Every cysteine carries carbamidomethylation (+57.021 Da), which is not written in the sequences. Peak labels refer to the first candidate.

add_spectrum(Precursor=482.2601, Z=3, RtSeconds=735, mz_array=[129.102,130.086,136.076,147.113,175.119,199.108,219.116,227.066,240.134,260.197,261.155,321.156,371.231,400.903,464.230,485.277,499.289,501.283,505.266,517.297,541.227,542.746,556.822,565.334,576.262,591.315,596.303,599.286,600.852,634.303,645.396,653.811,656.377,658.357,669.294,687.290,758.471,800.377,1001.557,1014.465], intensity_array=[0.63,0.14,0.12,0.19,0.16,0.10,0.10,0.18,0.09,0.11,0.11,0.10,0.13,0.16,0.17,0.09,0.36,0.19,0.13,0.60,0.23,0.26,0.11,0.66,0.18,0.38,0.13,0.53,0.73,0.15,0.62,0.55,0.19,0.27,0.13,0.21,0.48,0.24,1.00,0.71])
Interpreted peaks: 1001.56 y8+, 600.85 y10++, 565.33 y9++, 129.10 y1-H2O+, 645.40 y5+, 517.30 y4+, 758.47 y6+, 499.29 y4-H2O+, 658.36 y11++, 800.38 b7+, 541.23 b5-H2O+, 687.29 b6+, 501.28 y8++, 147.11 y1+, 227.07 b2-H2O+, 400.90 y10+++, 130.09 y1-NH3+, 669.29 b6-H2O+, 371.23 y3-NH3+, 260.20 y2+, 556.82 y9-NH3++
Top hit: (ac)-SDAKDQLKEQLK
P(correct): 0.99
Explained intensity: 64%; Bond coverage: 9 of 11; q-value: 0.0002; Protein: cytochrome-c oxidase (PPAR00522_LOCUS13761, A0A7S0V2N7); Neutral mass: 1443.758 Da; Residues whose order the peaks leave open: D5-Q6, E9-Q10

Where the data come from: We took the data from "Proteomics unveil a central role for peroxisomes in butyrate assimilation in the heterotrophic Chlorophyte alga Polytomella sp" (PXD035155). Sample source (organism): Polytomella sp. SAG 198.80. The digest was prepared with trypsin. Instrument of acquisition: Q Exactive HF.